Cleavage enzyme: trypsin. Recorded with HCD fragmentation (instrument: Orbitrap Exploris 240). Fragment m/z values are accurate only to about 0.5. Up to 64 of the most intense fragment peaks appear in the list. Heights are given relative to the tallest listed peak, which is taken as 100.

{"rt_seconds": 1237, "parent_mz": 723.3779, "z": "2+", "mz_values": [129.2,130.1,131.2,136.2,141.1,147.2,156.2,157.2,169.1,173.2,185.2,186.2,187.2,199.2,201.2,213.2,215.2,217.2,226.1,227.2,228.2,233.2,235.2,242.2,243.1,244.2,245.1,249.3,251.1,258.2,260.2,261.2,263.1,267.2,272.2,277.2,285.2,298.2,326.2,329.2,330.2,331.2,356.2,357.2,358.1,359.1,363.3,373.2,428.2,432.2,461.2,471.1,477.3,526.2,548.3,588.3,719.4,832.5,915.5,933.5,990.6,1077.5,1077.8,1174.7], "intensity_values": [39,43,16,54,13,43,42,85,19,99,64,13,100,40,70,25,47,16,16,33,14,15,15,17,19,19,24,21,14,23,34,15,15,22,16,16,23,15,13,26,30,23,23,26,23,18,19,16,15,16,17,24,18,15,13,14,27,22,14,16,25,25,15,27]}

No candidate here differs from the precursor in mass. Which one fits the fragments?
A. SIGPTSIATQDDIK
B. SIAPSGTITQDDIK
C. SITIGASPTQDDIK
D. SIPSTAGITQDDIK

B - SIAPSGTITQDDIK. The b and y ions that match come to 6 for A, 11 for B, 4 for C and 6 for D.

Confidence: 0.99
Fragment matches:
y1-H2O 129.2
y1-NH3 130.1
y1 147.2
a2 173.2
b2 201.2
y2-H2O 242.2
y2 260.2
b3 272.2
y6 719.4
y7 832.5
y8 933.5
y9 990.6
y10 1077.5
y11 1174.7